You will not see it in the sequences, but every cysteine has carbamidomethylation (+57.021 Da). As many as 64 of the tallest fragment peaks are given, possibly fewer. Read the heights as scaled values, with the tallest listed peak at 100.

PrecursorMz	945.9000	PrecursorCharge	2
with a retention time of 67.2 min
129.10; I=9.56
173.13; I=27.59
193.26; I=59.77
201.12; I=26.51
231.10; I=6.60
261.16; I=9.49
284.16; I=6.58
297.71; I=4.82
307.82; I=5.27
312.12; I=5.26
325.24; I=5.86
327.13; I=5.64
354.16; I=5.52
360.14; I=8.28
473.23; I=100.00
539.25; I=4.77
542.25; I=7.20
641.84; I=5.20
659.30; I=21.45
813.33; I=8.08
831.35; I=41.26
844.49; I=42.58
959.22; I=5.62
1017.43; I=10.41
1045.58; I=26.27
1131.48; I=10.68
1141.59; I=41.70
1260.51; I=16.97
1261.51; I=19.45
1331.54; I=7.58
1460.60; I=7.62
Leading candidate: SLTEEAENWGDGEPN[Deamidated]NK 85% / SLTEEAENWGDGEPNN[Deamidated]K 10%
Too few site-determining ions to place the modification firmly.
PTMs: deamidation on N15
Calculated mass: 1889.7915 Da
Bond coverage: 10 of 16
From protein: L-selectin (SELL, P14151)
Residues: 106-122
Measured neutral mass: 1889.785 Da
What each peak is for the leading candidate:
129.10; I=9.56 [y1-H2O]
173.13; I=27.59 [a2]
193.26; I=59.77 [?]
201.12; I=26.51 [b2]
231.10; I=6.60 [int. TE]
261.16; I=9.49 [y2]
284.16; I=6.58 [b3-H2O]
297.71; I=4.82 [?]
307.82; I=5.27 [?]
312.12; I=5.26 [?]
325.24; I=5.86 [?]
327.13; I=5.64 [int. PN[Deamidated]N]
354.16; I=5.52 [?]
360.14; I=8.28 [int. TEE]
473.23; I=100.00 [y4]
539.25; I=4.77 [?]
542.25; I=7.20 [b5-H2O]
641.84; I=5.20 [?]
659.30; I=21.45 [y6]
813.33; I=8.08 [y8-H2O]
831.35; I=41.26 [y8]
844.49; I=42.58 [?]
959.22; I=5.62 [?]
1017.43; I=10.41 [y9]
1045.58; I=26.27 [?]
1131.48; I=10.68 [y10]
1141.59; I=41.70 [?]
1260.51; I=16.97 [y11]
1261.51; I=19.45 [y11 13C]
1331.54; I=7.58 [y12]
1460.60; I=7.62 [y13]

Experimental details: The sample is from Homo sapiens. Recorded for this sample: extract: depleted plasma, basic reversed-phase peptide fraction; fraction: 1. Proteolytic enzyme: trypsin. The fragments were produced by HCD.